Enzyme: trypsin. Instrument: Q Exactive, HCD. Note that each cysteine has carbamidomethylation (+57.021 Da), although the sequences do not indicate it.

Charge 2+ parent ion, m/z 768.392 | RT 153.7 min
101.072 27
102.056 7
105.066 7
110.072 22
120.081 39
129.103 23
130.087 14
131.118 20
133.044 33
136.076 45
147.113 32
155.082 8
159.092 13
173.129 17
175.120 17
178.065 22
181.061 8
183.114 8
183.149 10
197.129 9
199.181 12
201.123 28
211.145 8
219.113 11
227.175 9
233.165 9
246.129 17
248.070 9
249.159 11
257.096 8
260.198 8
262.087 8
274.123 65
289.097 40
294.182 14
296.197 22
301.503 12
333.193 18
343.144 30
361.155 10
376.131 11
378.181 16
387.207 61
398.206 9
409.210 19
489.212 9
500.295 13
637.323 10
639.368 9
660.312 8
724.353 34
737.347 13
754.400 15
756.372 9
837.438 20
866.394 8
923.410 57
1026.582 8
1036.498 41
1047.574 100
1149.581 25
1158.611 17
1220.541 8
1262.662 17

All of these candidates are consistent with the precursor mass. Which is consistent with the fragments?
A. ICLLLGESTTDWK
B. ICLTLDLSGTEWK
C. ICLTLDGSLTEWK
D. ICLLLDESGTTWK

Choose A, ICLLLGESTTDWK. Matched b and y ions stand at 11 for A, 6 for B, 6 for C and 9 for D.

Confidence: 99%
Peaks accounted for: 274.123 -> b2, 387.207 -> b3, 923.410 -> y8, 1036.498 -> y9, 133.044 -> immonium C(cam), 147.113 -> y1, 1149.581 -> y10, 129.103 -> y1-H2O, 333.193 -> y2, 1262.662 -> y11, 246.129 -> a2, 130.087 -> y1-NH3, 500.295 -> b4, 737.347 -> y6, 159.092 -> immonium W, 866.394 -> y7, 102.056 -> immonium E